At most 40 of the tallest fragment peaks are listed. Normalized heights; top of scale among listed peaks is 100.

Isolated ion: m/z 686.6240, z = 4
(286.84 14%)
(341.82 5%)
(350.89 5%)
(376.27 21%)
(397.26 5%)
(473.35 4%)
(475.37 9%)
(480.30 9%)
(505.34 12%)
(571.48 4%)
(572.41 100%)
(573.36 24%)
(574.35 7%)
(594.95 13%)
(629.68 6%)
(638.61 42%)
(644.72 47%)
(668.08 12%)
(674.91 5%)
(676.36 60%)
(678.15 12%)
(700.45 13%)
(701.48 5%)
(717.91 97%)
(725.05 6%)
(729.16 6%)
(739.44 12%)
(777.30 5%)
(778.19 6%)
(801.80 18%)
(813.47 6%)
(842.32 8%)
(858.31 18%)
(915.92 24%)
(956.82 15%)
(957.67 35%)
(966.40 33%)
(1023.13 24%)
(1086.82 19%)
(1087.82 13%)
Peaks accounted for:
y1: 376.27
y2: 475.37
y3: 572.41
y3 2+: 286.84
y4: 700.45
y4 2+: 350.89
y5: 813.47
b9 2+: 668.08
b12 2+: 801.80
b13 2+: 858.31
b14 2+: 915.92
b15 2+: 966.40
b17 2+: 1086.82
y3 isotope: 573.36
y4 isotope: 701.48
Candidate: [TMT6plex]-DNDFIYHEAVPALDTLQPVK[TMT6plex]
Est. probability: 99%
PTMs: a TMT 6/10/11-plex tag on the N-terminus and a TMT 6/10/11-plex tag on K20
Elemental formula: C120[13C]8H197N27[15N]2O37
Calculated mass: 2742.4634 Da
Error: +1.3 ppm
Matched intensity: 41%
Bond coverage: 9 of 19
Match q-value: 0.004
From protein: Tyrosine-protein phosphatase non-receptor type 23 (PTPN23, Q9H3S7)
Protein positions: 315-334
Precursor neutral mass: 2742.467 Da
Order not shown by the fragments: D1-A9, V10-A12

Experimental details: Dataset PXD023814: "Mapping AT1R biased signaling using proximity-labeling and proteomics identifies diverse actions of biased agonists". Species sampled: Homo sapiens. Sample details: material: cells (streptavidin-enriched proximity-labeled proteins); genotype: doxycycline-inducible AT1R-APEX overexpression; extract: biotin-streptavidin enrichment; method: TMT multiplexed labeling, Orbitrap. The protein sample was treated with trypsin for digestion. The fragmentation method was CID. Fragment m/z values are accurate only to about 0.5.